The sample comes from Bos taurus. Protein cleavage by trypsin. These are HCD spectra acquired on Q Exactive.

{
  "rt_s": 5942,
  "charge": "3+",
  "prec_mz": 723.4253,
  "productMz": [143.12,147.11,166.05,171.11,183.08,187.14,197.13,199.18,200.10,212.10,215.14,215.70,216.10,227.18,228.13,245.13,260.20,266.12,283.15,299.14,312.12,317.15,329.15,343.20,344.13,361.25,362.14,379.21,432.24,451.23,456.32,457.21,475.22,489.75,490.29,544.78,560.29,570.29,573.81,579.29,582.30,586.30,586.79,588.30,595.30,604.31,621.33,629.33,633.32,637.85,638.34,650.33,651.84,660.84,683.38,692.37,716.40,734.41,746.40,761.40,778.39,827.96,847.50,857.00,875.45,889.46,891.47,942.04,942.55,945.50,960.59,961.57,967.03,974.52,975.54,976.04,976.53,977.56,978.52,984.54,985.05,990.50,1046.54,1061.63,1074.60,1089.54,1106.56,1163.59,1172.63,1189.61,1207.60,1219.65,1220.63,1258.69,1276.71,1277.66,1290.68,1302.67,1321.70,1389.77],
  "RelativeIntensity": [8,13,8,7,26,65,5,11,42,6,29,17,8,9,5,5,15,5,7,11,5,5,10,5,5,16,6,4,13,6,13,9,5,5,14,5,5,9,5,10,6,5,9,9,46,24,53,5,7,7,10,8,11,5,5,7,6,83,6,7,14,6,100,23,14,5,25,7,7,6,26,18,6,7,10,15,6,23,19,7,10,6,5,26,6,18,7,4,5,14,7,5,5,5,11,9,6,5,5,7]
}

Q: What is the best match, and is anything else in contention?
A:
  TLAGLPLLVAYKEDEVPVLK (prob. 99%)

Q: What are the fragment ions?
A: 147.11 y(1), 187.14 a(2), 197.13 b(2)-H2O, 215.14 b(2), 260.20 y(2), 343.20 b(4), 456.32 y(4), 734.41 b(14)-NH3(2+), 857.00 y(15)(2+), 942.04 y(17)(2+), 977.56 y(18)(2+), 1219.65 y(10), 1290.68 y(11), 1389.77 y(12)

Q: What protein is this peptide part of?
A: Eukaryotic translation initiation factor 5B (EIF5B, F1N6Y7), residues 940 to 959.

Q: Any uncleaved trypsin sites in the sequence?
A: Missed after K12; count 1.